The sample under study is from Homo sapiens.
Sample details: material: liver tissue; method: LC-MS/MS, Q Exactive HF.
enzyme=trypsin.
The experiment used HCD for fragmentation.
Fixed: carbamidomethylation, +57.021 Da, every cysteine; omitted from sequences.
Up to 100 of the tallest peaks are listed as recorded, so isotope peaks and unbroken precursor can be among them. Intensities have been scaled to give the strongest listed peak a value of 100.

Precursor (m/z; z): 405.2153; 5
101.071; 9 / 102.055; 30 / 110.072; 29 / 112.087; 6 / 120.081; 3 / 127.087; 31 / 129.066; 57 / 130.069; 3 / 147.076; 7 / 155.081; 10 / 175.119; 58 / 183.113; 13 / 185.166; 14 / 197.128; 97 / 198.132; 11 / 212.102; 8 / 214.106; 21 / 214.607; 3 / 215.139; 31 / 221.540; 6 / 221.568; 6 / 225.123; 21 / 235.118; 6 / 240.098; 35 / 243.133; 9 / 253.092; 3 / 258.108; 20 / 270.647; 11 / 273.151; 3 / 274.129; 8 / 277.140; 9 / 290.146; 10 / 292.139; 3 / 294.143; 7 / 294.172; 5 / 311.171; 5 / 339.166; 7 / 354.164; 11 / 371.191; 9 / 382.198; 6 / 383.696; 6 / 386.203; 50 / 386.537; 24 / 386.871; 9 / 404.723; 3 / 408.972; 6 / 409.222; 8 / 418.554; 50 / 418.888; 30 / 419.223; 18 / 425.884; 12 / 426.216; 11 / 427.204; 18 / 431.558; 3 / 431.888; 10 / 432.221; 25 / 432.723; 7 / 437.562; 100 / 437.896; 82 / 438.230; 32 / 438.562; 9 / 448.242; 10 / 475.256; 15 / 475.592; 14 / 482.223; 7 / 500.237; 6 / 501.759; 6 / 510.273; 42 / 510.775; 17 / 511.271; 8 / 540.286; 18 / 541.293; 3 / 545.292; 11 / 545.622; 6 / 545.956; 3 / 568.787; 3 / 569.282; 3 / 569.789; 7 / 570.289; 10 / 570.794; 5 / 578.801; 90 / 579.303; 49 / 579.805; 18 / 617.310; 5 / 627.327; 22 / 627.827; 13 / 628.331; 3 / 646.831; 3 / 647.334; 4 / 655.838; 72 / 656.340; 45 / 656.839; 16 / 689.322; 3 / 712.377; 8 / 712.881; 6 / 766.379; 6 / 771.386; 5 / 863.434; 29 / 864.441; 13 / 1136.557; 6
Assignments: 101.071 immonium Q | 102.055 a1 | 110.072 immonium H | 112.087 immonium R-NH3 | 127.087 GP-CO internal | 155.081 GP internal | 175.119 y1 | 214.106 y3 2+ | 214.607 y3 2+ isotope | 215.139 a2 | 225.123 b2-H2O | 235.118 PH internal | 240.098 EQ-H2O internal | 243.133 b2 | 253.092 HD internal | 258.108 EQ internal | 270.647 y4 2+ | 290.146 y2 | 292.139 GPH internal | 354.164 b3-H2O | 371.191 IEQ internal | 383.696 y6 2+ | 386.203 y9 3+ | 386.537 y9 3+ isotope | 386.871 y9 3+ 2nd isotope | 418.554 y10 3+ | 418.888 y10 3+ isotope | 419.223 y10 3+ 2nd isotope | 427.204 y3 | 432.221 y7 2+ | 432.723 y7 2+ isotope | 437.562 y11 3+ | 437.896 y11 3+ isotope | 438.230 y11 3+ 2nd isotope | 438.562 y11 3+ 3rd isotope | 448.242 GPHR internal | 475.256 y12 3+ | 475.592 y12 3+ isotope | 482.223 b4-H2O | 500.237 b4 | 501.759 y8-NH3 2+ | 510.273 y8 2+ | 510.775 y8 2+ isotope | 511.271 y8 2+ 2nd isotope | 540.286 y4 | 541.293 y4 isotope | 570.289 y9-NH3 2+ | 570.794 y9-NH3 2+ isotope | 578.801 y9 2+ | 579.303 y9 2+ isotope | 579.805 y9 2+ 2nd isotope | 627.327 y10 2+ | 627.827 y10 2+ isotope | 628.331 y10 2+ 2nd isotope | 646.831 y11-H2O 2+ | 647.334 y11-H2O 2+ isotope | 655.838 y11 2+ | 656.340 y11 2+ isotope | 656.839 y11 2+ 2nd isotope | 689.322 PPELHD internal | 766.379 y6 | 863.434 y7 | 864.441 y7 isotope
Rank 1: EIEQVIGPHRPPELHDR 0.99
Mods: none
Formula: C88H140N28O27
Error: -2.1 ppm
Observed mass: 2021.040 Da
Residues whose order the peaks leave open: E1-I2, E3-Q4, P12-E13